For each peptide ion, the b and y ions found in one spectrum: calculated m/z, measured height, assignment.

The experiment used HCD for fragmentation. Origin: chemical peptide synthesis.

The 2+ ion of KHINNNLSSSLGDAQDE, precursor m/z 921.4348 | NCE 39
148.060; 100 y(1)
263.087; 65 y(2)
266.161; 95 b(2)
379.245; 100 b(3)
391.146; 21 y(3)
461.249; 26 b(8)++
462.183; 8 y(4)
493.288; 29 b(4)
607.331; 23 b(5)
721.374; 58 b(6)
834.458; 49 b(7)
921.490; 39 b(8)
1008.522; 16 b(9)
1095.554; 30 b(10)
1208.638; 9 b(11)

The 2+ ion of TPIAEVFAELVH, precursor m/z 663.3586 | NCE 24
156.077; 100 y(1)
199.108; 40 b(2)
255.145; 22 y(2)
312.192; 51 b(3)
368.229; 14 y(3)
383.229; 47 b(4)
472.248; 1 y(8)++
497.272; 14 y(4)
512.271; 41 b(5)
564.308; 11 y(10)++
568.309; 26 y(5)
611.340; 32 b(6)
612.835; 69 y(11)++
715.377; 61 y(6)
758.408; 11 b(7)
814.446; 42 y(7)
829.445; 7 b(8)
943.488; 48 y(8)
958.488; 15 b(9)
1014.525; 76 y(9)
1071.572; 14 b(10)
1127.609; 27 y(10)
1170.641; 9 b(11)
1224.662; 1 y(11)

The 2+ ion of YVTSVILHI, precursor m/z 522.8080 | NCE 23
132.102; 1 y(1)
263.139; 42 b(2)
269.161; 7 y(2)
364.187; 6 b(3)
382.245; 4 y(3)
391.742; 5 y(7)++
451.219; 1 b(4)
495.329; 8 y(4)
594.397; 5 y(5)
681.429; 14 y(6)
782.477; 100 y(7)
881.545; 5 y(8)

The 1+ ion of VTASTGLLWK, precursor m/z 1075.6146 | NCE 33
147.113; 19 y(1)
201.123; 11 b(2)
272.160; 31 b(3)
333.192; 100 y(2)
359.193; 32 b(4)
446.276; 100 y(3)
517.262; 50 b(6)
559.360; 26 y(4)
616.382; 68 y(5)
630.346; 82 b(7)
717.429; 37 y(6)
743.430; 44 b(8)
804.461; 35 y(7)
875.499; 33 y(8)
929.509; 20 b(9)
976.546; 15 y(9)

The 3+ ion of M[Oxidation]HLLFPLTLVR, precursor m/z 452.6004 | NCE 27
175.119; 7 y(1)
244.663; 2 y(4)++
274.187; 9 y(2)
285.102; 12 b(2)
329.673; 2 b(5)++
349.732; 30 y(6)++
378.199; 10 b(6)++
387.271; 17 y(3)
398.186; 22 b(3)
423.266; 1 y(7)++
485.265; 1 b(8)++
488.319; 100 y(4)
511.270; 44 b(4)
601.403; 29 y(5)
658.338; 81 b(5)
698.456; 29 y(6)
868.475; 3 b(7)

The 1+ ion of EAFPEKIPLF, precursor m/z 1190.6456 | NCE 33
201.087; 8 b(2)
279.170; 3 y(2)
348.155; 10 b(3)
376.223; 11 y(3)
445.208; 4 b(4)
489.307; 5 y(4)
574.251; 8 b(5)
617.402; 4 y(5)
702.346; 17 b(6)
815.430; 100 b(7)
843.497; 5 y(7)
912.483; 5 b(8)
1025.567; 2 b(9)

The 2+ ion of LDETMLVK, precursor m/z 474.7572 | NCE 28
147.113; 10 y(1)
229.118; 38 b(2)
246.181; 9 y(2)
358.161; 3 b(3)
359.265; 6 y(3)
490.306; 7 y(4)
590.249; 7 b(5)
591.353; 20 y(5)
720.396; 73 y(6)
835.423; 100 y(7)

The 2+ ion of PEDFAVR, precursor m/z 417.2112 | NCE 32
175.119; 25 y(1)
227.103; 12 b(2)
274.187; 4 y(2)
342.130; 11 b(3)
345.224; 9 y(3)
492.293; 53 y(4)
560.235; 2 b(5)
607.320; 73 y(5)
736.362; 100 y(6)

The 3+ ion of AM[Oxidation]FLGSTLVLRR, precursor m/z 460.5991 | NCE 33
175.119; 19 y(1)
219.080; 26 b(2)
272.190; 1 y(4)++
328.732; 2 y(5)++
366.148; 6 b(3)
379.256; 3 y(6)++
422.772; 5 y(7)++
444.304; 3 y(3)
451.283; 57 y(8)++
507.825; 48 y(9)++
543.373; 2 y(4)
581.359; 100 y(10)++
654.876; 2 y(11)++
901.558; 3 y(8)

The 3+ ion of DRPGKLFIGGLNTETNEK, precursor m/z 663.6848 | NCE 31
147.113; 56 y(1)
272.135; 32 b(2)
276.155; 10 y(2)
334.198; 18 b(6)++
390.198; 19 y(3)
407.732; 40 b(7)++
426.210; 5 b(4)
464.274; 18 b(8)++
491.246; 33 y(4)
492.785; 10 b(9)++
521.296; 10 b(10)++
554.305; 33 b(5)
577.838; 14 b(11)++
588.299; 4 y(11)++
620.289; 19 y(5)
634.859; 12 b(12)++
667.389; 41 b(6)
721.336; 33 y(6)
749.904; 8 b(14)++
814.457; 33 b(7)
835.379; 55 y(7)
857.450; 7 b(16)++
859.460; 5 y(16)++
921.971; 7 b(17)++
927.541; 11 b(8)
948.463; 11 y(8)
1005.485; 25 y(9)
1041.584; 10 b(10)
1062.506; 100 y(10)
1154.668; 4 b(11)
1175.590; 16 y(11)

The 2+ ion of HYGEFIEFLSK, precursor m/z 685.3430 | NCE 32
147.113; 58 y(1)
234.145; 56 y(2)
301.130; 100 b(2)
347.229; 26 y(3)
438.698; 6 b(7)++
487.194; 11 b(4)
494.297; 32 y(4)
623.340; 11 y(5)
634.262; 20 b(5)
736.424; 9 y(6)
747.346; 23 b(6)
876.389; 66 b(7)
1012.535; 6 y(8)
1023.457; 37 b(8)
1069.556; 67 y(9)
1136.541; 17 b(9)
1223.573; 10 b(10)
1232.620; 61 y(10)

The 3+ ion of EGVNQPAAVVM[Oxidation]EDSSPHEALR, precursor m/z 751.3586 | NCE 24
175.119; 3 y(1)
187.071; 5 b(2)
286.140; 4 b(3)
288.203; 1 y(2)
359.240; 2 y(3)
361.701; 2 y(6)++
400.183; 4 b(4)
405.217; 1 y(7)++
448.733; 2 y(8)++
488.283; 1 y(4)
528.241; 12 b(5)
644.285; 6 y(11)++
693.820; 11 y(12)++
722.394; 7 y(6)
743.354; 15 y(13)++
778.872; 9 y(14)++
809.426; 2 y(7)
814.391; 4 y(15)++
862.917; 100 y(16)++
866.437; 2 b(9)
896.458; 3 y(8)
926.947; 8 y(17)++
965.505; 1 b(10)
983.968; 7 y(18)++
1011.485; 3 y(9)
1140.528; 3 y(10)
1287.563; 4 y(11)
1386.632; 3 y(12)